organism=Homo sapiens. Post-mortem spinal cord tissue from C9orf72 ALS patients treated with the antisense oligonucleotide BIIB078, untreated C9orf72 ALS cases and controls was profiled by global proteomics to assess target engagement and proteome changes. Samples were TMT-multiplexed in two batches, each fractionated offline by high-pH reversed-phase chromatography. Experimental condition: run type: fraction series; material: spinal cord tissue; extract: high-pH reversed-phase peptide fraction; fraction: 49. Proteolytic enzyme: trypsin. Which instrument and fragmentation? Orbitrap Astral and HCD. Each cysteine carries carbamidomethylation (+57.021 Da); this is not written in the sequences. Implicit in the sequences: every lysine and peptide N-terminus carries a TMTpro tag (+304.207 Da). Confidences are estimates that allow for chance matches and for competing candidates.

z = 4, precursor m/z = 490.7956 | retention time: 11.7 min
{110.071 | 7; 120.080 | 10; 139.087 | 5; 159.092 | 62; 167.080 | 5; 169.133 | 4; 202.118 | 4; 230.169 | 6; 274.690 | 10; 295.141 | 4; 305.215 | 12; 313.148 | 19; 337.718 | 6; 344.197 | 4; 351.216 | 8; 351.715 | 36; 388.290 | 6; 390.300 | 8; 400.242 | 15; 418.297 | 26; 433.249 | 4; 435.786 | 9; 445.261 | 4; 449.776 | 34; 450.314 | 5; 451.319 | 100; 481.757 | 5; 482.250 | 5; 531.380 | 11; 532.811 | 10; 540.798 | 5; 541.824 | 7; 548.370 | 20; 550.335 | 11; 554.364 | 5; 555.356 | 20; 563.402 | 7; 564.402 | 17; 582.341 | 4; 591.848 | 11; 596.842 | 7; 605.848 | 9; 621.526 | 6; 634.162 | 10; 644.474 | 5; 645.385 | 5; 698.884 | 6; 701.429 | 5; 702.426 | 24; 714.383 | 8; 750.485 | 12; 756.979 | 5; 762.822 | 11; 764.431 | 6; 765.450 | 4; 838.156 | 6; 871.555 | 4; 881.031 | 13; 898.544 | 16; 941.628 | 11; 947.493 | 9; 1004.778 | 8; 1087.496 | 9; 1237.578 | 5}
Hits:
#1 IHFPVPSQWIK, confident, 99%
Chemical formula: C83[13C]14H148N18[15N]4O20
Calculated mass: 1959.1591 Da
Explained intensity: 61%
Backbone bonds with an ion: 8 of 10
Protein match: Stonin-1 (STON1, Q9Y6Q2)
Measured neutral mass: 1959.153 Da
Order not fixed by the main ion series: P6-Q8
Peak labels: 110.071 = imm. H, 120.080 = imm. F, 159.092 = imm. W, 295.141 = PSQ-H2O internal, 305.215 = whole tag, 313.148 = PSQ internal, 344.197 = FPV internal, 351.715 = b3 2+, 390.300 = a1, 400.242 = b4 2+, 418.297 = b1, 449.776 = b5 2+, 451.319 = y1, 532.811 = b7-H2O 2+, 555.356 = b2, 564.402 = y2, 596.842 = b8-H2O 2+, 605.848 = b8 2+, 698.884 = b9 2+, 702.426 = b3, 750.485 = y3, 898.544 = b5